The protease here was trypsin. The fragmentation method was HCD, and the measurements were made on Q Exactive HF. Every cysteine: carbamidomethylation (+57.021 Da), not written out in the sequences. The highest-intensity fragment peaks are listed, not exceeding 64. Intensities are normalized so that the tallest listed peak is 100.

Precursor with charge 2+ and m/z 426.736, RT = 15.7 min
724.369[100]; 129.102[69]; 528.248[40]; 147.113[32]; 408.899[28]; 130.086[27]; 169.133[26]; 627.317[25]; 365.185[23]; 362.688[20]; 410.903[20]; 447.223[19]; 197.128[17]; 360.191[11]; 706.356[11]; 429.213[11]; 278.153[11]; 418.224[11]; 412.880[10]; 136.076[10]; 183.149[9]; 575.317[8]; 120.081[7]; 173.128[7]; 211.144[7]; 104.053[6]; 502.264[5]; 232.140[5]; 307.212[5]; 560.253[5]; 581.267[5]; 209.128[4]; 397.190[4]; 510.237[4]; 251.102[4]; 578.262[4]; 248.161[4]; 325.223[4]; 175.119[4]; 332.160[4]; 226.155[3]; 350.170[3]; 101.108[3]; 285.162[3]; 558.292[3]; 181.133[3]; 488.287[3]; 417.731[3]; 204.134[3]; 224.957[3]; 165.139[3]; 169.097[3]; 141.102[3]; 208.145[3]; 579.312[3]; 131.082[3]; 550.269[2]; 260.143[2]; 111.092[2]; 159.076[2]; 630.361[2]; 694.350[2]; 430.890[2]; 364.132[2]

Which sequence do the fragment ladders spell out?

Precursor neutral mass is 851.457 Da (m/z 426.736, charge state 2+).

y-ion series, C-terminus onward, starting at 19.018 (water plus a proton):
y1 147.113: +128.095 = K
y2 278.153: +131.040 = M
y3 365.185: +87.032 = S
y4 528.248: +163.063 = Y
y5 627.317: +99.069 = V
y6 724.369: +97.052 = P
Subtracting the last y ion from MH+: 128.10 = K

In the b series, reading runs from the N-terminus and begins at a proton (1.007):
b2 226.155: +225.148 = a gap that may be K + P (this step gives no order)
b3 325.223: +99.068 = V
b4 488.287: +163.064 = Y
b5 575.317: +87.030 = S
b6 706.356: +131.039 = M
From the final b ion to the full peptide (MH+, water subtracted): 128.10 = K

So the match is KPVYSMK, and its mass works out to 851.458 Da.

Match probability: 99%
Assigned peaks: y1 147.11; y2 278.15; y3 365.19; y4 528.25; y5 627.32; y6 724.37; y6(2+) 362.69; b2 226.16; b3 325.22; b4 488.29; b5 575.32; b6 706.36; y1-H2O 129.10; y1-NH3 130.09; y2-H2O 260.14; y4-H2O 510.24; b2-H2O 208.15; b2-NH3 209.13; b3-H2O 307.21; b5-NH3 558.29; a1 101.11; prec-H2O(2+) 417.73; prec-NH3(2+) 418.22; PV-CO internal 169.13; PV internal 197.13; YS internal 251.10; VYS-H2O internal 332.16; VYS internal 350.17; PVY internal 360.19; PVYS internal 447.22; PVYSM internal 578.26; M immonium 104.05; Y immonium 136.08